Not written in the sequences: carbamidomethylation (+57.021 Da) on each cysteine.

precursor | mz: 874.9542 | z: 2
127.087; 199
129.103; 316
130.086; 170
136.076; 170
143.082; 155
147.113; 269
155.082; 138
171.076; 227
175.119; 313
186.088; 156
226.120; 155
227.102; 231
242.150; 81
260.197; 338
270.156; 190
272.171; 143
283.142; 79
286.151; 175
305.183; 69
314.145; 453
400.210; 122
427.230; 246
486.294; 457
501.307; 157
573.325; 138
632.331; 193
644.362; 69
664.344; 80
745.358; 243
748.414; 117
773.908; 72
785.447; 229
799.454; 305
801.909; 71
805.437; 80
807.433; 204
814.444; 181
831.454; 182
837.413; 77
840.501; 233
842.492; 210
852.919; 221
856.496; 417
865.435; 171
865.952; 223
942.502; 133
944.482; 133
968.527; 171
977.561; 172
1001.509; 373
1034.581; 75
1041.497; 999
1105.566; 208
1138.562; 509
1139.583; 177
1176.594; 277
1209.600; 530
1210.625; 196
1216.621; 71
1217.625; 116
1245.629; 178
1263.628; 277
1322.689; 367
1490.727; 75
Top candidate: GQQLLAHGHYASPEIK
Estimated confidence: 0.99
Other contenders: none
Modifications: none
Chemical formula: C78H121N23O23
Precursor mass error: -3.8 ppm
Explained intensity: 53%
Bond coverage: 13 of 15
Protein: Spectrin alpha chain, non-erythrocytic 1 (SPTAN1, Q13813)
Protein positions: 1402-1417
Peak annotations: y1-H2O = 129.103 | y1-NH3 = 130.086 | immonium Y = 136.076 | y1 = 147.113 | b2 = 186.088 | internal-PE = 227.102 | internal-QL = 242.150 | y2 = 260.197 | a3 = 286.151 | b3 = 314.145 | b4 = 427.230 | y4 = 486.294 | y5 = 573.325 | y6 = 644.362 | b14^2 = 745.358 | b7 = 748.414 | y14-NH3^2 = 773.908 | b15^2 = 801.909 | b8 = 805.437 | y7 = 807.433 | prec-H2O^2 = 865.952 | b9 = 942.502 | y8 = 944.482 | y9 = 1001.509 | b10 = 1105.566 | y10 = 1138.562 | b11 = 1176.594 | y11 = 1209.600 | b12-H2O = 1245.629 | b12 = 1263.628 | y12 = 1322.689

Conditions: The sample derives from Homo sapiens. Conditions of this sample: material: lung tissue; clinical group: lung adenocarcinoma tumor; method: nanoLC-MS/MS, Q Exactive Plus, data-dependent, label-free. The peptide ions were fragmented by HCD.